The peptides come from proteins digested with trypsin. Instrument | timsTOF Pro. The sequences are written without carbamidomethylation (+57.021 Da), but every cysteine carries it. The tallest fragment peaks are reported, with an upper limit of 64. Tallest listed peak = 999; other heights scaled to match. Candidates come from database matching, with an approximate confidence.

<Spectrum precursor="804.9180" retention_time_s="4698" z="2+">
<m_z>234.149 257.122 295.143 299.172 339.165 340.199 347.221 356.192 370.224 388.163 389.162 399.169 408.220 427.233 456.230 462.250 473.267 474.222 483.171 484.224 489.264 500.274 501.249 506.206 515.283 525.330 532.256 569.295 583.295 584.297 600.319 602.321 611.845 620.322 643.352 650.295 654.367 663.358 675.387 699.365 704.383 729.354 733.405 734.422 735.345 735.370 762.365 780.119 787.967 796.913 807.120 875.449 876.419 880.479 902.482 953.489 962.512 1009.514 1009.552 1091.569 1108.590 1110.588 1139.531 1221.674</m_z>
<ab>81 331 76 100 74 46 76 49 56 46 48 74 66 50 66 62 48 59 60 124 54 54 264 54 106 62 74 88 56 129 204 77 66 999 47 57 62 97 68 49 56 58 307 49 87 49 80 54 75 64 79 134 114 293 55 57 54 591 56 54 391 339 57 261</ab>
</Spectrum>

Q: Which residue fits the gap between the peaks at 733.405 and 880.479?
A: The observed gap, 147.074, agrees with the residue mass of phenylalanine (F), 147.068.

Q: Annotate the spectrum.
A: {"234.149": "y2+ +SK", "462.250": "y4+ +DL", "620.322": "y6+ +GT", "733.405": "y7+ +L", "880.479": "y8+ +F", "1009.514": "y9+ +E", "1108.590": "y10+ +V", "1221.674": "y11+ +L", "257.122": "b3+ +ANA", "388.163": "b4+ +M", "501.249": "b5+ +L", "600.319": "b6+ +V", "729.354": "b7+ +E", "876.419": "b8+ +F", "602.321": "y6-H2O+", "1091.569": "y10-NH3+", "484.224": "b5-NH3+", "583.295": "b6-NH3+"}

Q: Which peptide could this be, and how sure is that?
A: ANAMLVEFLGTDLSK
P(correct): 99%

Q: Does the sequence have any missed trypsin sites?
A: The peptide contains none.